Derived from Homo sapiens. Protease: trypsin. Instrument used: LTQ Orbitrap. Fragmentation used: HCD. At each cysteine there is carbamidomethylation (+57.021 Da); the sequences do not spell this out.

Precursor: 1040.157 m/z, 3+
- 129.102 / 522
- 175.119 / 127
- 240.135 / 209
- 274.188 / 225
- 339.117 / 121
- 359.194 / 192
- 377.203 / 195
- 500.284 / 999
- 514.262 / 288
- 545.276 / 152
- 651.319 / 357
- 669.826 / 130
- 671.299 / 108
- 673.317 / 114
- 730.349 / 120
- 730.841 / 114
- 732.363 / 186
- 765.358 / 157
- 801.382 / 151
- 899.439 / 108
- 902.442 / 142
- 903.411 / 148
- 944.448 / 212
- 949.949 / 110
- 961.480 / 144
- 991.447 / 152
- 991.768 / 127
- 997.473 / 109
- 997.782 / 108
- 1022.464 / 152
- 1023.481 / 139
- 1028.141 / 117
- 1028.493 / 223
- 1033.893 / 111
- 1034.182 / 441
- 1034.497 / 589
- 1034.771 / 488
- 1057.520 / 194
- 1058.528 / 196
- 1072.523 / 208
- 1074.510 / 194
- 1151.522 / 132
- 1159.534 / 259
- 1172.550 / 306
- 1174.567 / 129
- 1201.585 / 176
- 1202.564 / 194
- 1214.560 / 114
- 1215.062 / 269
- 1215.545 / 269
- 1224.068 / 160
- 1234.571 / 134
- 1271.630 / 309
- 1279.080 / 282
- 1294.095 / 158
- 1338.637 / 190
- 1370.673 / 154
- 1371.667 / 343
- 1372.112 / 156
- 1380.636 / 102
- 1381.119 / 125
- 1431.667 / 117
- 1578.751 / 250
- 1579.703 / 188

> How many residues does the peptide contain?
Length: 26 residues.

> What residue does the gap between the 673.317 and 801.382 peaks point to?
The gap equals 128.065 and corresponds to glutamine (Q), which has a residue mass of 128.059.

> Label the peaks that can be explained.
y3: 377.203
y4: 514.262
y5: 651.319
y6: 765.358
y9: 1072.523
y10: 1201.585
y11: 1338.637
y11^2: 669.826
y15^2: 899.439
y16^2: 949.949
y17^2: 1023.481
y20^2: 1159.534
y23^2: 1380.636
b3: 359.194
b4: 545.276
b5: 673.317
b6: 801.382
b21^2: 1234.571
y1-H2O: 129.102
y21-H2O^2: 1214.560
y21-NH3^2: 1215.062
y22-NH3^2: 1279.080
y23-NH3^2: 1372.112
b2-H2O: 240.135
b10-H2O: 1202.564
b22-H2O^2: 1294.095
precursor-NH3^3: 1034.497

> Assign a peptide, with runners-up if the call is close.
KETWQQGNTFTCSVLHEGLHNHHTEK - 99%